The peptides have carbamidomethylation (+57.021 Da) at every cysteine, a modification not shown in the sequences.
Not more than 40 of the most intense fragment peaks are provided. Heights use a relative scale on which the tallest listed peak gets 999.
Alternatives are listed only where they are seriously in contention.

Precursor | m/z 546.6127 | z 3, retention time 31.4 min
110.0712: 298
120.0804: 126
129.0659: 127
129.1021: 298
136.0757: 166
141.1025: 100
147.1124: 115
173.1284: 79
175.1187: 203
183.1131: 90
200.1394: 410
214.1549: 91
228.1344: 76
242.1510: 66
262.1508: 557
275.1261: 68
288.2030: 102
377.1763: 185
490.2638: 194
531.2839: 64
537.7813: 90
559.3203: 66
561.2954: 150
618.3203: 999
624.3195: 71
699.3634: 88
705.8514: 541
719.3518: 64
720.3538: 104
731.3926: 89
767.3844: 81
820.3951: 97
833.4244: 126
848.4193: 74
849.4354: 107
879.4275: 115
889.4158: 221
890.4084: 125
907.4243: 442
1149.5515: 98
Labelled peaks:
* 175.1187 = y1 +R
* 262.1508 = y2 +S
* 377.1763 = y3 +D
* 490.2638 = y4 +I
* 561.2954 = y5 +A
* 618.3203 = y6 +G
* 624.3195 = y12^2
* 705.8514 = y13^2 +Y
* 228.1344 = b2 +NL
* 820.3951 = b7
* 907.4243 = b8 +S
* 889.4158 = b8-H2O
* 890.4084 = b8-NH3
* 200.1394 = a2
* 879.4275 = a8
* 129.0659 = int GA
* 242.1510 = int IGA
* 136.0757 = immonium Y
Possible identities:
- NLYREGSSIGAIDSR: high
Mass error: -0.4 ppm | Cleavages seen: 10 of 14 | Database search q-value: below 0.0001 | Source protein: Citrate synthase, mitochondrial (Cs, Q9CZU6) | Species: Mus musculus | Precursor neutral mass: 1636.816 Da

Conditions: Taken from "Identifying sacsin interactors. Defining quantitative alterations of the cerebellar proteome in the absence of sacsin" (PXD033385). Organisms in this study: Homo sapiens and Mus musculus. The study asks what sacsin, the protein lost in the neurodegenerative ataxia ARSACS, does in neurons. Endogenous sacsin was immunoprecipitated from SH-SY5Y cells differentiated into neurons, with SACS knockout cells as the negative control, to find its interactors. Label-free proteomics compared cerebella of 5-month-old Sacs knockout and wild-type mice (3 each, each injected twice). Sample conditions: strain: C57BL/6; material: cerebellum; genotype: Sacs knockout; extract: whole tissue lysate (8 M urea); method: Orbitrap Exploris 480. Cleavage enzyme: trypsin. Fragmentation was carried out by HCD.